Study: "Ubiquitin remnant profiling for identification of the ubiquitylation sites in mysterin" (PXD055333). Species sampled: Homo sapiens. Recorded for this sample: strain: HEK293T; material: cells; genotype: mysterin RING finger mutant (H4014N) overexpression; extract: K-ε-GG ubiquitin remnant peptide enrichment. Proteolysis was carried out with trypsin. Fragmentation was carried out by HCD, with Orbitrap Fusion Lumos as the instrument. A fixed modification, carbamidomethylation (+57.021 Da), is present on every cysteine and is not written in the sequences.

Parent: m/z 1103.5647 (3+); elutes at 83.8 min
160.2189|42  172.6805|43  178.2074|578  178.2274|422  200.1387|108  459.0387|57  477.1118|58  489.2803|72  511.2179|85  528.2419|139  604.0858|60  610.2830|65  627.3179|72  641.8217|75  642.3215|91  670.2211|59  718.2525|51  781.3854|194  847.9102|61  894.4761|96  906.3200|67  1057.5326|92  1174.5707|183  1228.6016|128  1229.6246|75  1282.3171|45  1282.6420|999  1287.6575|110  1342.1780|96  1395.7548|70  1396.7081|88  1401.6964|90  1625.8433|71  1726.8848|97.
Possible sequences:
  NLDNAVLIGETGSGK[GG]TTQIPQYLYEGGISR (90%)
Theoretical neutral mass: 3307.6684 Da; Precursor error: +1.2 ppm; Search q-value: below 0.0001; Species: Homo sapiens; Neutral mass: 3307.672 Da
Assignments: 200.1387 -> a2; 489.2803 -> y5; 511.2179 -> b5-NH3; 528.2419 -> b5; 610.2830 -> b6-NH3; 627.3179 -> b6; 641.8217 -> y11 2+; 642.3215 -> y11 2+ isotope; 781.3854 -> y7; 894.4761 -> y8; 1057.5326 -> y9; 1228.6016 -> y22 2+; 1282.6420 -> y11; 1401.6964 -> b25-H2O 2+